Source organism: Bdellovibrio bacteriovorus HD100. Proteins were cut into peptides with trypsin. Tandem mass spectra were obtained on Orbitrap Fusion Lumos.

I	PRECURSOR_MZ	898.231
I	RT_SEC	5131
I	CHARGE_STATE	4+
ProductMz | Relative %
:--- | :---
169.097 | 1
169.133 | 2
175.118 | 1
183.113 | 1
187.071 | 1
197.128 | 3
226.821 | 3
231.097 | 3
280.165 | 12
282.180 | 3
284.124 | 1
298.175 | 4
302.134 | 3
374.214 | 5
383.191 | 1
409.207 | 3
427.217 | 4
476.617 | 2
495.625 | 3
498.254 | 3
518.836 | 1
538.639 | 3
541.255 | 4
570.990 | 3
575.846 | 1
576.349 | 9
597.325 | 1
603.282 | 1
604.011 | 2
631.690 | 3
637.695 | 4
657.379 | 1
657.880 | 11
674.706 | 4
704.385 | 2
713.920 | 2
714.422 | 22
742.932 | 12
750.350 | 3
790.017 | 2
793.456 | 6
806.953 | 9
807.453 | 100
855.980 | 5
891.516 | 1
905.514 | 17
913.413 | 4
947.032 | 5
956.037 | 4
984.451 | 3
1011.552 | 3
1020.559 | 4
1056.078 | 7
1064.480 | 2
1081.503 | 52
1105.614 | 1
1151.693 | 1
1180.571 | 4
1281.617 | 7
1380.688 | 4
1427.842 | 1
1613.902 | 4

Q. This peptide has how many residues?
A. It contains 27 residues.

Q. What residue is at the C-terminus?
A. That is arginine (R).

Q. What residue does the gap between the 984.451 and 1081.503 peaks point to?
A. The gap equals 97.052 and corresponds to proline (P), which has a residue mass of 97.053.

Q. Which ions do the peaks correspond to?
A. 175.118 (y_1 +R), 374.214 (y_3 +AQ), 603.282 (y_5 +ND), 750.350 (y_6 +F), 913.413 (y_7 +Y), 984.451 (y_8 +A), 1081.503 (y_9 +P), 541.255 (y_9^2), 1180.571 (y_10 +V), 1281.617 (y_11 +T), 1380.688 (y_12 +V), 518.836 (b_4^2), 1151.693 (b_5 +D), 576.349 (b_5^2), 657.880 (b_6^2 +Y), 1427.842 (b_7 +L), 714.422 (b_7^2), 742.932 (b_8^2 +G), 1613.902 (b_9 +E), 807.453 (b_9^2), 855.980 (b_10^2 +P), 905.514 (b_11^2 +V), 956.037 (b_12^2 +T), 1020.559 (b_13^2 +E), 1056.078 (b_14^2 +A), 1105.614 (b_15^2 +V), 1064.480 (y_9-NH3), 947.032 (b_12-H2O^2), 1011.552 (b_13-H2O^2), 169.097 (int. PA), 169.133 (int. PV-CO), 187.071 (int. GE), 197.128 (int. PV), 231.097 (int. TE), 280.165 (int. PVT-H2O), 284.124 (int. GEP), 298.175 (int. PVT), 302.134 (int. TEA), 383.191 (int. GEPV), 427.217 (int. EPVT), 498.254 (int. PVTEA), 597.325 (int. PVTEAV)

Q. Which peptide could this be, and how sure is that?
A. (tmtpro)-K(tmtpro)VAEDYLGEPVTEAVVTVPAYFNDAQR
Confidence: high
Close rivals: nothing close

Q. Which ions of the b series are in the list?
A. b4, b5, b6, b7, b8, b9, b10, b11, b12, b13, b14 and b15.

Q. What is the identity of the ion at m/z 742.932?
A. m/z 742.932 is b_8^2: the first 8 residues (KVAEDYLG), charge 2+.